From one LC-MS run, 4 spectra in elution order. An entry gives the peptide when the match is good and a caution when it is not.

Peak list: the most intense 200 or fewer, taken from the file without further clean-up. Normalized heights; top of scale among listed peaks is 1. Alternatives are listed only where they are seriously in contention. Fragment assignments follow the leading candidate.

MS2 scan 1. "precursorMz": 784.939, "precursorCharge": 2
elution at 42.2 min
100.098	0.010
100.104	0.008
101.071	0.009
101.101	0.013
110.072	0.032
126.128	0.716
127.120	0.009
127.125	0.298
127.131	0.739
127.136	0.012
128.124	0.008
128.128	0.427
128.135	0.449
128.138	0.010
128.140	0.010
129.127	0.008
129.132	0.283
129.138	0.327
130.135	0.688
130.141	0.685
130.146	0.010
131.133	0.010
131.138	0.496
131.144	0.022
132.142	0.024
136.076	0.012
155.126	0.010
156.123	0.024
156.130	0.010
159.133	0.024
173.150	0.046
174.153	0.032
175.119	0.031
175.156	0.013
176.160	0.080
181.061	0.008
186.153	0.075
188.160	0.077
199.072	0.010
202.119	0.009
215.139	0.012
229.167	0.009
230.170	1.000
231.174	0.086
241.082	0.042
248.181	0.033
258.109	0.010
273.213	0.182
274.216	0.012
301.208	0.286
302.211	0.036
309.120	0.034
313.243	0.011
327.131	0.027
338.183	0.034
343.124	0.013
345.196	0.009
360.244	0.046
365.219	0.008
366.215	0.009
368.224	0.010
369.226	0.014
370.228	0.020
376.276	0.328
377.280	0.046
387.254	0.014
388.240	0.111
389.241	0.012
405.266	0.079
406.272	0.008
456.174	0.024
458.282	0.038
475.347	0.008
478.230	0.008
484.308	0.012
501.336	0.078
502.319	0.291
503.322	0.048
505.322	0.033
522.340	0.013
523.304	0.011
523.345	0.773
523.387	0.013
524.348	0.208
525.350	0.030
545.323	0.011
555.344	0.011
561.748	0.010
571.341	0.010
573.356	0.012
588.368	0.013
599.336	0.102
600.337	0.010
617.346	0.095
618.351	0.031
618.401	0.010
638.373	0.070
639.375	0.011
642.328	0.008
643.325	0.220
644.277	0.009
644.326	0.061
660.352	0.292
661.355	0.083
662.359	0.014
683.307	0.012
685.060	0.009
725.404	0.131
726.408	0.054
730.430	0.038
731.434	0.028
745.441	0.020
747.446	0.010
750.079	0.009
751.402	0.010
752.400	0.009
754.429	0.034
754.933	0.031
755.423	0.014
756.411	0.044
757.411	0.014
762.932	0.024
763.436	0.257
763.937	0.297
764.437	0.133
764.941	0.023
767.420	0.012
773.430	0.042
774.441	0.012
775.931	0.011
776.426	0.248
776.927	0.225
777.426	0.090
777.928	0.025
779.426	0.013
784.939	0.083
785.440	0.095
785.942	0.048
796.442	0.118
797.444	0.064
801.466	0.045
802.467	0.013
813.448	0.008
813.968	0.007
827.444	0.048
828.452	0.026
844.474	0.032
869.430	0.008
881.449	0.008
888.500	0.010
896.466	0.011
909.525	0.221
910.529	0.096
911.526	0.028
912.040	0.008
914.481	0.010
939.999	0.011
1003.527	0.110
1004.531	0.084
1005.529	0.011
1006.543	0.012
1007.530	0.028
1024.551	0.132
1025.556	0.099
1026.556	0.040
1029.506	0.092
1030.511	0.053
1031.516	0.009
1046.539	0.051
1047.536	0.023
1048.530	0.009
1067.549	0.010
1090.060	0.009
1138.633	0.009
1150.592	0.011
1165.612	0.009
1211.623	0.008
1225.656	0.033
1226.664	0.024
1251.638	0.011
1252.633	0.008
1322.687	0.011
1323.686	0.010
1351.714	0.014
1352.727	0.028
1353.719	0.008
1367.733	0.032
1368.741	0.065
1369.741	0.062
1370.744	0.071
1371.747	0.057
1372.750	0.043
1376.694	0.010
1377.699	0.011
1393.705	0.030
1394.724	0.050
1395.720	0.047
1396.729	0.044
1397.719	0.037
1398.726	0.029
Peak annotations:
376.276 y1
523.345 y2
638.373 y3
725.404 y4
796.442 y5
909.525 y6
1024.551 y7
301.208 b1
388.240 b2
545.323 b3
660.352 b4
773.430 b5
844.474 b6
1046.539 b8
1006.543 y7-H2O
1007.530 y7-NH3
1251.638 y9-NH3
370.228 b2-H2O
643.325 b4-NH3
755.423 b5-H2O
756.411 b5-NH3
827.444 b6-NH3
914.481 b7-NH3
1029.506 b8-NH3
273.213 a1
360.244 a2
745.441 a5
775.931 prec-H2O 2+
776.426 prec-NH3 2+
784.939 prec 2+
230.170 whole tag
126.128 tag reporter
127.120 tag reporter
127.125 tag reporter
127.131 tag reporter
127.136 tag reporter
128.124 tag reporter
128.128 tag reporter
128.135 tag reporter
128.138 tag reporter
128.140 tag reporter
129.127 tag reporter
129.132 tag reporter
129.138 tag reporter
130.135 tag reporter
130.141 tag reporter
130.146 tag reporter
131.133 tag reporter
131.138 tag reporter
131.144 tag reporter
132.142 tag reporter M+1
231.174 whole tag M+1
274.216 a1 M+1
302.211 b1 M+1
377.280 y1 M+1
389.241 b2 M+1
524.348 y2 M+1
525.350 y2 M+2
639.375 y3 M+1
644.326 b4-NH3 M+1
661.355 b4 M+1
662.359 b4 M+2
726.408 y4 M+1
757.411 b5-NH3 M+1
774.441 b5 M+1
776.927 prec-NH3 2+ M+1
777.426 prec-NH3 2+ M+2
777.928 prec-NH3 2+ M+3
785.440 prec 2+ M+1
785.942 prec 2+ M+2
797.444 y5 M+1
828.452 b6-NH3 M+1
910.529 y6 M+1
911.526 y6 M+2
1025.556 y7 M+1
1026.556 y7 M+2
1030.511 b8-NH3 M+1
1031.516 b8-NH3 M+2
1047.536 b8 M+1
1048.530 b8 M+2
1252.633 y9-NH3 M+1
Shortlist:
  (tmt)-ASR(cit)DIASDFK(tmt) | 90%
Chemical formula: C63[13C]8H115N15[15N]2O22; Explained intensity: 75%; Bonds covered: 9 of 9; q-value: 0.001; Residues whose order the peaks leave open: none

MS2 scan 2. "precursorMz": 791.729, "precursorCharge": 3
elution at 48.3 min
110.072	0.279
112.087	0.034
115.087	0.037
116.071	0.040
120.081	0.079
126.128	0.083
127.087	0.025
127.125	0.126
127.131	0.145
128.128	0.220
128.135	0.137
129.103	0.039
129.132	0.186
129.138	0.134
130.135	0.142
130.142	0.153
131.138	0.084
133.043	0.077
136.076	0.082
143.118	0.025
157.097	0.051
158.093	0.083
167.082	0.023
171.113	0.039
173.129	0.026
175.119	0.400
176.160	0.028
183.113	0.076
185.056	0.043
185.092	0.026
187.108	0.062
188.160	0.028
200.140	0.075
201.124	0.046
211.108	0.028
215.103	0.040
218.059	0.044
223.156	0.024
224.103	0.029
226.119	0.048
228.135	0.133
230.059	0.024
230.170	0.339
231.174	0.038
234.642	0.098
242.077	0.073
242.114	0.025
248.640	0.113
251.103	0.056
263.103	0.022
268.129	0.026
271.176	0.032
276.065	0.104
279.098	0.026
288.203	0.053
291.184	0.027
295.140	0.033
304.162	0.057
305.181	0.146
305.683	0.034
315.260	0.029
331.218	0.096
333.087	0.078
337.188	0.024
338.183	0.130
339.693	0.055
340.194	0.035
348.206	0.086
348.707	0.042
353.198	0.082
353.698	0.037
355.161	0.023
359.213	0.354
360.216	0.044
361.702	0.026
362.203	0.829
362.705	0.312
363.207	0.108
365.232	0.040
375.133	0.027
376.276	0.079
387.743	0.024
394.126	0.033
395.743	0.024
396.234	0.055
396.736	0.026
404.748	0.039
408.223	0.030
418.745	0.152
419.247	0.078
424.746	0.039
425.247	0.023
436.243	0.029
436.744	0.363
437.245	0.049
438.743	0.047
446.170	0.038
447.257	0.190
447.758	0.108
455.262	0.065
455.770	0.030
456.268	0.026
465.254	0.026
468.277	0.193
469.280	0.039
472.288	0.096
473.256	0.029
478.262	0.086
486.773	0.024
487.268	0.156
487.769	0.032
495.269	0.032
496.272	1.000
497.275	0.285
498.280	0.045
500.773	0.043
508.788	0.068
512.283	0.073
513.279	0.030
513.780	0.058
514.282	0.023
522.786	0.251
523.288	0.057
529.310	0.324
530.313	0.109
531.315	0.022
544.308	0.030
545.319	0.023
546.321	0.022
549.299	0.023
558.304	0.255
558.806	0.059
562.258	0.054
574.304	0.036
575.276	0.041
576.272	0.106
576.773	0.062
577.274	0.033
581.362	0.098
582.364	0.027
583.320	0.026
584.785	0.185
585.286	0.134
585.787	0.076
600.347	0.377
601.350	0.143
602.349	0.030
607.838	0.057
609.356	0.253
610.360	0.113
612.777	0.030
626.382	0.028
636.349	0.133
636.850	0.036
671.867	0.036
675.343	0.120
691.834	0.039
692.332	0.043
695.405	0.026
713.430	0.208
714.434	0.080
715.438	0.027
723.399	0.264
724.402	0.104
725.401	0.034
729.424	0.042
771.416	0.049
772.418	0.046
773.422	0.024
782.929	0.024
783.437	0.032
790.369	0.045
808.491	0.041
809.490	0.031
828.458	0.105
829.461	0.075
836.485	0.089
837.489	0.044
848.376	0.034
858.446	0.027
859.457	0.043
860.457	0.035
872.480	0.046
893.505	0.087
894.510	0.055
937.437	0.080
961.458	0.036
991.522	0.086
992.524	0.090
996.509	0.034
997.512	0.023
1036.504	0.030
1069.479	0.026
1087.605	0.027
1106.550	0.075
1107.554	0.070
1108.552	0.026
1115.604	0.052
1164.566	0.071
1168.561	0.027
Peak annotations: none made
Shortlist: no confident match

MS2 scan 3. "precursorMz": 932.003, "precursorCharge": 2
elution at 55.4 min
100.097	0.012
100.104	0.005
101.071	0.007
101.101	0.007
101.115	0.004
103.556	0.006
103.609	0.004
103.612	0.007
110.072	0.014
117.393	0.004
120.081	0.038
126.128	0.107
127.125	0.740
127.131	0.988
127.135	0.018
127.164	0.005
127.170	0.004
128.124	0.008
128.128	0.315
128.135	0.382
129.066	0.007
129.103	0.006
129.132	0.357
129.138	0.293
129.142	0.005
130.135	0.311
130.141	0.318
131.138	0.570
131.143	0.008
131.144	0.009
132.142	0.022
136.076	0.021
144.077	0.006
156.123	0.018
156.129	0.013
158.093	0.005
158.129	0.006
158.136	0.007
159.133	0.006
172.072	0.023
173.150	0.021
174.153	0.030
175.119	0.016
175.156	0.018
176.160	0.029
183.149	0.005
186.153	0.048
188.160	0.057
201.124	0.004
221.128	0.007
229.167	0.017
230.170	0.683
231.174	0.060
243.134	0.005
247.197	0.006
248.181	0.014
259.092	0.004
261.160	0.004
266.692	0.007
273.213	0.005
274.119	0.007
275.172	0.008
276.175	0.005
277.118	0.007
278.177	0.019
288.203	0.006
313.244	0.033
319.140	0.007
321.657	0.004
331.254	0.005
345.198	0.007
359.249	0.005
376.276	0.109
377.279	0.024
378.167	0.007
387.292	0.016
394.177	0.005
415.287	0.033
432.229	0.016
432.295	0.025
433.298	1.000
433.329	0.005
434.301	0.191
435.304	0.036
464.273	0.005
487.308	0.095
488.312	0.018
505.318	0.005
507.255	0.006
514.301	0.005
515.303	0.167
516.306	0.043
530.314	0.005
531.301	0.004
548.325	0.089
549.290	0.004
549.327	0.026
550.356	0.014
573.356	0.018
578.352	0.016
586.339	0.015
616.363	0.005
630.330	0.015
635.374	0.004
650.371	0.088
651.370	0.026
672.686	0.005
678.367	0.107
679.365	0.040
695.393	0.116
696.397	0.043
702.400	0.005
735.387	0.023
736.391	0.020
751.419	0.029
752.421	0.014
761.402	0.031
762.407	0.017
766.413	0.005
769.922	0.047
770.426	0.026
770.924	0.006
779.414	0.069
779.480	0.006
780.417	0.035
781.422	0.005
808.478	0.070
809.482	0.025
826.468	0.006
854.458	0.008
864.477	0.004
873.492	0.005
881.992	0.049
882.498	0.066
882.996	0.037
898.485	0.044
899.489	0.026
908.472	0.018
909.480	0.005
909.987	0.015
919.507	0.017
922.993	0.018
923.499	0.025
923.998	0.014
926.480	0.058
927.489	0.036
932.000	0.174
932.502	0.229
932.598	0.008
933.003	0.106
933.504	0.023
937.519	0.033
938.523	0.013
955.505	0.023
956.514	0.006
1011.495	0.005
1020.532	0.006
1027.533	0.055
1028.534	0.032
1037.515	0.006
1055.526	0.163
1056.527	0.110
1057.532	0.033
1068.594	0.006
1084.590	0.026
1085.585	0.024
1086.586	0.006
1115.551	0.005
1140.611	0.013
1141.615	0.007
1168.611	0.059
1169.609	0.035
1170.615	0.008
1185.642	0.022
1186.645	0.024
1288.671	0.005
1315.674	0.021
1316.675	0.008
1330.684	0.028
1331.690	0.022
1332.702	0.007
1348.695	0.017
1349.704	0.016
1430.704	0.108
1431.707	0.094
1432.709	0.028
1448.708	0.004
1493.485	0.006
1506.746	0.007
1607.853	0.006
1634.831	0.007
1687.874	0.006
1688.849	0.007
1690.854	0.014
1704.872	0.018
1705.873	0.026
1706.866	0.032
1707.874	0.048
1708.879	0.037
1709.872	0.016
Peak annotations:
376.276 y1
433.298 y2
548.325 y3
695.393 y4
808.478 y5
937.519 y6
1084.590 y7
1185.642 y8
1348.695 y9
515.303 b2
678.367 b3
779.414 b4
926.480 b5
1055.526 b6
1168.611 b7
1315.674 b8
1430.704 b9
359.249 y1-NH3
415.287 y2-H2O
530.314 y3-H2O
531.301 y3-NH3
919.507 y6-H2O
1330.684 y9-H2O
761.402 b4-H2O
908.472 b5-H2O
1037.515 b6-H2O
487.308 a2
650.371 a3
751.419 a4
898.485 a5
1027.533 a6
1140.611 a7
922.993 prec-H2O 2+
932.000 prec 2+
243.134 EI internal
261.160 IF internal
277.118 FE internal
378.167 TFE internal
120.081 F immonium
136.076 Y immonium
230.170 whole tag
126.128 tag reporter
127.125 tag reporter
127.131 tag reporter
127.135 tag reporter
128.124 tag reporter
128.128 tag reporter
128.135 tag reporter
129.132 tag reporter
129.138 tag reporter
129.142 tag reporter
130.135 tag reporter
130.141 tag reporter
131.138 tag reporter
131.143 tag reporter
131.144 tag reporter
132.142 tag reporter M+1
231.174 whole tag M+1
377.279 y1 M+1
434.301 y2 M+1
435.304 y2 M+2
488.312 a2 M+1
516.306 b2 M+1
549.327 y3 M+1
651.370 a3 M+1
679.365 b3 M+1
696.397 y4 M+1
752.421 a4 M+1
762.407 b4-H2O M+1
780.417 b4 M+1
781.422 b4 M+2
809.482 y5 M+1
899.489 a5 M+1
909.480 b5-H2O M+1
923.499 prec-H2O 2+ M+1
923.998 prec-H2O 2+ M+2
927.489 b5 M+1
932.502 prec 2+ M+1
933.003 prec 2+ M+2
933.504 prec 2+ M+3
938.523 y6 M+1
1028.534 a6 M+1
1056.527 b6 M+1
1057.532 b6 M+2
1085.585 y7 M+1
1086.586 y7 M+2
1141.615 a7 M+1
1169.609 b7 M+1
1170.615 b7 M+2
1186.645 y8 M+1
1316.675 b8 M+1
1331.690 y9-H2O M+1
1332.702 y9-H2O M+2
1349.704 y9 M+1
1431.707 b9 M+1
1432.709 b9 M+2
Shortlist:
  (tmt)-GK(succ)YTFEIFDGK(tmt) | 90%
Chemical formula: C82[13C]8H133N15[15N]2O25; Explained intensity: 88%; Bonds covered: 9 of 10; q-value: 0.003; Residues whose order the peaks leave open: G1-K2

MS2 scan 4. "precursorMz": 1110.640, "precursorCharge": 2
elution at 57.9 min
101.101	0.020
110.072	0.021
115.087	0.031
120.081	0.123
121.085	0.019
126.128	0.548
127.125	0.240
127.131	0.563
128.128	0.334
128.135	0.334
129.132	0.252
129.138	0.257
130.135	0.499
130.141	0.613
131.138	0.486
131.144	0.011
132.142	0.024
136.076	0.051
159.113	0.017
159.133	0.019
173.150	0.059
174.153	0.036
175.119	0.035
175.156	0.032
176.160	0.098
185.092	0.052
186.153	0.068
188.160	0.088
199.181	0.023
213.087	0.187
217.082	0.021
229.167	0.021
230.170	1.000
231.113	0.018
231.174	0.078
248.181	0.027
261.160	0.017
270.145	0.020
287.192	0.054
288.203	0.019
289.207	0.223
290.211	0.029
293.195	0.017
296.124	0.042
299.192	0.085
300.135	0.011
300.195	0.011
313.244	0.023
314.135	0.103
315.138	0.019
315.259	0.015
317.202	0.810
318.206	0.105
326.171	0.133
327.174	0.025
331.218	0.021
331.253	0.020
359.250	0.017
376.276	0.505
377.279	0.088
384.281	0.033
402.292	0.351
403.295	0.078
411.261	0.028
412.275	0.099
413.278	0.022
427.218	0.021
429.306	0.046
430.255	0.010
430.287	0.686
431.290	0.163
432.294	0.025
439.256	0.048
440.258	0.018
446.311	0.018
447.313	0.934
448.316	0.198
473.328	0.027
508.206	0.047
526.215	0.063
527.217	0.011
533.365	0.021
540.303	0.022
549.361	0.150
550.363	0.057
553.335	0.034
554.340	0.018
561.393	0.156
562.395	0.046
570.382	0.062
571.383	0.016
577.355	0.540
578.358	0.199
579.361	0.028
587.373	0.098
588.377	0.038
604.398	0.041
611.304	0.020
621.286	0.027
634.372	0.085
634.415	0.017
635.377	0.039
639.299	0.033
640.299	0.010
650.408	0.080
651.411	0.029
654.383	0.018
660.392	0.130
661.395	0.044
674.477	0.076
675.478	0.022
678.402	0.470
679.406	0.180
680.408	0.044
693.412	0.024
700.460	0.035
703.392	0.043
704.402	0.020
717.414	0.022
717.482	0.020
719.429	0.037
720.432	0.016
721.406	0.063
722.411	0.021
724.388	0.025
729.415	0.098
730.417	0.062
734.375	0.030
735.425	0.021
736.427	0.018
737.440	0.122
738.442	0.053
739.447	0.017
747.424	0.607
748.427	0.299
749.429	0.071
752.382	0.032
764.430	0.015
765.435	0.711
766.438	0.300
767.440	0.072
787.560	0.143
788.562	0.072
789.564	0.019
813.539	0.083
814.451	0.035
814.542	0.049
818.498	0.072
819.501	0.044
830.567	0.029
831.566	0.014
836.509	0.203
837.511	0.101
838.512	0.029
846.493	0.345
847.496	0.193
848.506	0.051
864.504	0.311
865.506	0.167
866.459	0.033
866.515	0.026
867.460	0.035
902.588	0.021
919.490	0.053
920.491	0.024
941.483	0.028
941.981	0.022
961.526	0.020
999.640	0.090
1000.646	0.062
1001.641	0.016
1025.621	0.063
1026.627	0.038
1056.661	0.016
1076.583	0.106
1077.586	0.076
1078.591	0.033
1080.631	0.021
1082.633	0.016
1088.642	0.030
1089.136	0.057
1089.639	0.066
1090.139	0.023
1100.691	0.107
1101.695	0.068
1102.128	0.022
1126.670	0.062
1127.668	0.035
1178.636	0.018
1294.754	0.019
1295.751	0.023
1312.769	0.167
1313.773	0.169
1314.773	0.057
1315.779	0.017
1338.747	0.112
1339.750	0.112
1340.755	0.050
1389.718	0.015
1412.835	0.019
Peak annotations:
376.276 y1
447.313 y2
317.202 b1
430.287 b2
577.355 b3
678.402 b4
765.435 b5
864.504 b6
1076.583 b8
1389.718 b11
359.250 y1-NH3
429.306 y2-H2O
412.275 b2-H2O
660.392 b4-H2O
747.424 b5-H2O
846.493 b6-H2O
289.207 a1
402.292 a2
549.361 a3
650.408 a4
737.440 a5
836.509 a6
185.092 PD-CO internal
213.087 PD internal
217.082 DT internal
261.160 IF internal
296.124 PDT-H2O internal
314.135 PDT internal
326.171 PDL internal
427.218 TPDL internal
439.256 PDLL internal
526.215 PDTPD internal
639.299 PDTPDL internal
120.081 F immonium
230.170 whole tag
126.128 tag reporter
127.125 tag reporter
127.131 tag reporter
128.128 tag reporter
128.135 tag reporter
129.132 tag reporter
129.138 tag reporter
130.135 tag reporter
130.141 tag reporter
131.138 tag reporter
131.144 tag reporter
121.085 F immonium M+1
132.142 tag reporter M+1
231.174 whole tag M+1
290.211 a1 M+1
315.138 PDT internal M+1
318.206 b1 M+1
327.174 PDL internal M+1
377.279 y1 M+1
403.295 a2 M+1
413.278 b2-H2O M+1
431.290 b2 M+1
432.294 b2 M+2
440.258 PDLL internal M+1
448.316 y2 M+1
527.217 PDTPD internal M+1
550.363 a3 M+1
578.358 b3 M+1
579.361 b3 M+2
640.299 PDTPDL internal M+1
651.411 a4 M+1
661.395 b4-H2O M+1
679.406 b4 M+1
680.408 b4 M+2
738.442 a5 M+1
739.447 a5 M+2
748.427 b5-H2O M+1
749.429 b5-H2O M+2
766.438 b5 M+1
767.440 b5 M+2
837.511 a6 M+1
838.512 a6 M+2
847.496 b6-H2O M+1
848.506 b6-H2O M+2
865.506 b6 M+1
866.515 b6 M+2
1077.586 b8 M+1
1078.591 b8 M+2
Shortlist:
  (tmt)-SIFTSVPDTPDLLRAK(tmt) selected as M+2 | 90%
Chemical formula: C95[13C]8H170N22[15N]2O29; Explained intensity: 77%; Bonds covered: 10 of 15; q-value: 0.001; Residues whose order the peaks leave open: P7-D8, T9-D11, L12-R14

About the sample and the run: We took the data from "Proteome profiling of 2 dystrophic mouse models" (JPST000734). Sample species: Mus musculus. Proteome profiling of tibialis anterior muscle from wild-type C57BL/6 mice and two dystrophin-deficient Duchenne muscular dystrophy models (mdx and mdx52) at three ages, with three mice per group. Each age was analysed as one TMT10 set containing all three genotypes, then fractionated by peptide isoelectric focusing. Sample details: strain: C57BL/6 background; material: tibialis anterior muscle; health: mixed: healthy and Duchenne muscular dystrophy models; time: 16 weeks of age; multiplexed genotypes: wild type, mdx, mdx52 (3 mice each); fraction: IEF fraction 29. Enzymatic digestion was performed using trypsin. Measured on Q Exactive (HCD).